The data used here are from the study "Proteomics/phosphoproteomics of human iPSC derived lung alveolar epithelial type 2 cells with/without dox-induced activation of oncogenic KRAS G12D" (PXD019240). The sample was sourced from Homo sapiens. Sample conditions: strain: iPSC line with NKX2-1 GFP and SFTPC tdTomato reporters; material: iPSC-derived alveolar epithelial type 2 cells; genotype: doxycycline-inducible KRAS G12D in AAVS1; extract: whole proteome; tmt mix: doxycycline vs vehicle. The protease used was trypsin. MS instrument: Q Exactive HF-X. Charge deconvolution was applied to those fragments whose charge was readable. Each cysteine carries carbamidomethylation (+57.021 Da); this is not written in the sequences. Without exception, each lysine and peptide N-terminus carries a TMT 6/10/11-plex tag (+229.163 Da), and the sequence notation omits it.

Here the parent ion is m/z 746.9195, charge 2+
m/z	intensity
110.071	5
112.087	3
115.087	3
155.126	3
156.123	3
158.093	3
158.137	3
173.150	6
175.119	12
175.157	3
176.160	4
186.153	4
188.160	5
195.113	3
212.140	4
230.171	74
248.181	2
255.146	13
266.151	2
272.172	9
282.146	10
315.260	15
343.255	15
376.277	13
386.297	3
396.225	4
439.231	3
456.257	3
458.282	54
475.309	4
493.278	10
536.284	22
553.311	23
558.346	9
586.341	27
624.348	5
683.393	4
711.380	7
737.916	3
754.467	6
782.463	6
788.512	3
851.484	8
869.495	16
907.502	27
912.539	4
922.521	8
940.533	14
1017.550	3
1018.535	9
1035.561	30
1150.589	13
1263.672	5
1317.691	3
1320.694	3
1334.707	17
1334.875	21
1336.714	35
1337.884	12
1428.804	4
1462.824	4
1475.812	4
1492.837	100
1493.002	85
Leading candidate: LDQPVSAPPSPR (confidence 99%)
Formula: C63[13C]4H110N17[15N]O20 | Error: -0.3 ppm | Observed mass: 1491.824 Da | Residues the ladder does not order: P9-S10
Annotated peaks: 112.09 (R-NH3 immonium), 158.09 (y1-NH3), 175.12 (y1), 195.11 (PP internal), 230.17 (cleaved tag), 255.15 (y2-NH3), 266.15 (APP internal), 272.17 (y2), 282.15 (PPS internal), 315.26 (a1), 343.26 (b1), 439.23 (y4-NH3), 456.26 (y4), 458.28 (b2), 536.28 (y5-NH3), 553.31 (y5), 558.35 (a3), 586.34 (b3), 624.35 (y6), 683.39 (b4), 711.38 (y7), 737.92 (precursor-H2O++), 754.47 (a5), 782.46 (b5), 851.48 (b6-H2O), 869.50 (b6), 907.50 (y9), 912.54 (a7), 922.52 (b7-H2O), 940.53 (b7), 1017.55 (y10-H2O), 1018.54 (y10-NH3), 1035.56 (y10), 1150.59 (y11), 1492.84 (precursor)